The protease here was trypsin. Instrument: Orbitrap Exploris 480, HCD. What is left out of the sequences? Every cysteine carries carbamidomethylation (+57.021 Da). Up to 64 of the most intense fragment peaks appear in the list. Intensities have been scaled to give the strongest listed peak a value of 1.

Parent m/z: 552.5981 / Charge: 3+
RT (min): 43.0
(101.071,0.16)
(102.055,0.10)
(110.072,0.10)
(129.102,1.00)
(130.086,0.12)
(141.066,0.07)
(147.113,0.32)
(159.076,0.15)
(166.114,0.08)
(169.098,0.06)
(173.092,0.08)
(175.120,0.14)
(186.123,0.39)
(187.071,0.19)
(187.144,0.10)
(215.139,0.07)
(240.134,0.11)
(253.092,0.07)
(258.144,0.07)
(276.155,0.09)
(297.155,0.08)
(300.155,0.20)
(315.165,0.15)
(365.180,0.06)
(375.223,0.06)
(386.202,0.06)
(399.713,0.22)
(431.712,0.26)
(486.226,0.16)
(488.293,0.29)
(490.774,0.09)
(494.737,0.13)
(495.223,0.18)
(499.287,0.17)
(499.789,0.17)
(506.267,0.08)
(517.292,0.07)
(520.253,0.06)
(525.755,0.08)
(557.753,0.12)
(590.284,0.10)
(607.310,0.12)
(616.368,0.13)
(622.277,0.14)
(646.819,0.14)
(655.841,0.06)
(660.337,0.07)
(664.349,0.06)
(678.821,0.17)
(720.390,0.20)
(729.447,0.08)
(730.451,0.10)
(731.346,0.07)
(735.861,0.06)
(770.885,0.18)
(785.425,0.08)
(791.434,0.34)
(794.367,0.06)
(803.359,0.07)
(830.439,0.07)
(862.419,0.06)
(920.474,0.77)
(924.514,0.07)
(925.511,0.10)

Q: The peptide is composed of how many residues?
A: A total of 14 residues.

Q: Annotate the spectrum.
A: 175.120 (y1 +R), 166.114 (y2²⁺ +R), 862.419 (y7), 431.712 (y7²⁺), 557.753 (y9²⁺ +HD), 622.277 (y10²⁺ +E), 678.821 (y11²⁺ +L), 187.071 (b2 +GE), 300.155 (b3 +I), 794.367 (b7), 399.713 (y7-CH4SO²⁺), 525.755 (y9-CH4SO²⁺), 646.819 (y11-CH4SO²⁺), 159.076 (a2), 102.055 (imm(E)), 110.072 (imm(H))

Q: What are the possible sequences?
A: GEILEHDPM[+15.9949]ASERR - confident
Likely interfering peptide: GKEALTMVEK/2 at m/z 553.30, with 147.113 (y1), 186.123 (b2), 276.155 (y2), 315.165 (b3), 375.223 (y3), 386.202 (b4), 499.287 (b5), 506.267 (y4), 607.310 (y5), 791.434 (y7), 830.439 (b8), 920.474 (y8)